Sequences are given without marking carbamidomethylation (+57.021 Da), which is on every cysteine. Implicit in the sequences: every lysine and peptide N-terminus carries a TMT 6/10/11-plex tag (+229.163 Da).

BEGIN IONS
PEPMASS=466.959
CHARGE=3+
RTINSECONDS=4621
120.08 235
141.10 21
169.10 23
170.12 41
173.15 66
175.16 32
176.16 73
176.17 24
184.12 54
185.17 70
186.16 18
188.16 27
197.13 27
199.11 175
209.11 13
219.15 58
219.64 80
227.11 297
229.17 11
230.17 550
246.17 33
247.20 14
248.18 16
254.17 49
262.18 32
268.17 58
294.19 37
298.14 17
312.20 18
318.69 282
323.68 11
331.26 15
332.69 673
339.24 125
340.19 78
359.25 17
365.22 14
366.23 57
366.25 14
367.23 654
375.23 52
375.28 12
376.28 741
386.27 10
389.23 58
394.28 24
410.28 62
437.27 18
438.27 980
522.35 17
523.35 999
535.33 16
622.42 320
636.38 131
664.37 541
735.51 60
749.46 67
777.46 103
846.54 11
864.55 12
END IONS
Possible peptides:
* HAPEIVFK 99%
Mods: only the fixed ones; Theoretical neutral mass: 1397.8437 Da; Backbone bonds with an ion: 7 of 7; Order not shown by the fragments: none
Annotation:
* 523.35 = y2
* 438.27 = b2
* 376.28 = y1
* 332.69 = b4 2+
* 367.23 = b1
* 230.17 = intact tag
* 664.37 = b4
* 622.42 = y3
* 227.11 = internal PE
* 120.08 = imm F
* 199.11 = internal PE-CO
* 636.38 = a4
* 339.24 = a1
* 777.46 = b5
* 219.64 = b2 2+
* 340.19 = internal PEI
* 749.46 = a5
* 410.28 = a2
* 735.51 = y4
* 268.17 = b3 2+
* 389.23 = b5 2+
* 184.12 = b1 2+
* 262.18 = y2 2+
* 169.10 = internal AP
* 141.10 = internal AP-CO
* 359.25 = y1-NH3
* 298.14 = internal APE
* 535.33 = b3
* 864.55 = y5
* 323.68 = b4-H2O 2+
* 846.54 = y5-H2O

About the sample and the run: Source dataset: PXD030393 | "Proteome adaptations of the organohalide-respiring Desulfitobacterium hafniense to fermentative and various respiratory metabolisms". The sample is from Desulfitobacterium hafniense DCB-2. Conditions of this sample: strain: DCB-2; material: cells; extract: OFF-Gel peptide fraction; fraction: 09. Enzyme used for proteolysis: trypsin. Instrument = Orbitrap Fusion Lumos; fragmentation = HCD.